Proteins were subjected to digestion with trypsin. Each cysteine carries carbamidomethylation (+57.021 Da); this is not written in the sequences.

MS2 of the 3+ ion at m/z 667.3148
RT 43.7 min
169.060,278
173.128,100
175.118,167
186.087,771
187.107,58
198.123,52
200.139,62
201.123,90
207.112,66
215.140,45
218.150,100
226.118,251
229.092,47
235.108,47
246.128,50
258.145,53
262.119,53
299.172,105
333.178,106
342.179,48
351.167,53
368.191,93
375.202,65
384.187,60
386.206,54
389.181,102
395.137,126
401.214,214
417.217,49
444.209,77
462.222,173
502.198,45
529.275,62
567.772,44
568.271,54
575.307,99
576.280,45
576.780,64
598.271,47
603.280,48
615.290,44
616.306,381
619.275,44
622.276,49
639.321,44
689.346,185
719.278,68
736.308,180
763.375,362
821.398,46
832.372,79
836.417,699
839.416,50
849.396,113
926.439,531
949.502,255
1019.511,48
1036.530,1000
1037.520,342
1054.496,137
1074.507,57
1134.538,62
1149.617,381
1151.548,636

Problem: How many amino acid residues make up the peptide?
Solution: It contains 16 residues.

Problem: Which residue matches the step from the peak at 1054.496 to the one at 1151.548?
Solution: The distance between the peaks is 97.052, which fits the residue mass of proline (P), 97.053.

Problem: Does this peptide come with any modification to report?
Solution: The answer is no.

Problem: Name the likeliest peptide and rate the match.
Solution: YACLNNLPQYFSQPER 0.99

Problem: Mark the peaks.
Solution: y1 175.118 | y3 401.214 | y4 529.275 | y5 616.306 | y6 763.375 | y7 926.439 | y8 1054.496 | y9 1151.548 | y9^2 576.280 | b2 235.108 | b3 395.137 | b6 736.308 | b7 849.396 | b9 1074.507 | y3-17 384.187 | y9-17^2 567.772 | b6-17 719.278 | b7-17 832.372 | a2 207.112 | a7 821.398 | int. LNN 342.179 | int. PQY 389.181 | y9-17^2 iso1 568.271 | y9^2 iso1 576.780
Likely also present: GQISIFNIEDAK, charge 2, m/z 667.85; its peaks: b2 186.087 | y2 218.150 | b3 299.172 | y3 333.178 | b4 386.206 | y4 462.222 | y5 575.307 | y6 689.346 | y7 836.417 | y8 949.502 | y9 1036.530 | y10 1149.617